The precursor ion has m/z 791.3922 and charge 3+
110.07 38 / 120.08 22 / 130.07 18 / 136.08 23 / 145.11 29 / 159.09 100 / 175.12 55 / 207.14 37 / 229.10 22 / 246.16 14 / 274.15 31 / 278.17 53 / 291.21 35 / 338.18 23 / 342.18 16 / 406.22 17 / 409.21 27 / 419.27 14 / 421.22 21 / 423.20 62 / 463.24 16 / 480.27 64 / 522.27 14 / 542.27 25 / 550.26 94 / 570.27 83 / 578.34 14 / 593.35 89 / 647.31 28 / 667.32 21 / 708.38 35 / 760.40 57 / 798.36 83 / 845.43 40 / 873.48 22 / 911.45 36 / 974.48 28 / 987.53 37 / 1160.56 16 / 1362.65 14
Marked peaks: 175.12 -> y1+ +R | 480.27 -> y4+ +PAH | 593.35 -> y5+ +L | 708.38 -> y6+ +D | 845.43 -> y7+ +H | 974.48 -> y8+ +E | 1160.56 -> y9+ +W | 1362.65 -> y11+ +TT | 423.20 -> b2+ +[+144.1021]-YD | 570.27 -> b3+ +F | 667.32 -> b4+ +P | 798.36 -> b5+ +M | 911.45 -> b6+ +L | 463.24 -> y4-NH3+ | 542.27 -> a3+ | 229.10 -> internal PM | 342.18 -> internal PML | 110.07 -> imm. H | 120.08 -> imm. F | 136.08 -> imm. Y | 159.09 -> imm. W | 145.11 -> intact tag
Putative peptide: [+144.1021]-YDFPMLVTTWEHDLPAHR
Certainty: very high
Close rivals: nothing close
Modified residues: an iTRAQ 4-plex tag on the N-terminus; Formula: C107[13C]3H158N27[15N]O29S; Mass error: +0.3 ppm; Protein's organism: Mus musculus; Order taken from the database: Y1-D2, P15-H17

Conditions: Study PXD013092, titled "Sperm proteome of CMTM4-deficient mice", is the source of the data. The sample derives from Mus musculus. Experimental condition: material: sperm; itraq mix: Cmtm4 knockout and wild type. Peptides were produced with trypsin as the protease. Measured on Q Exactive.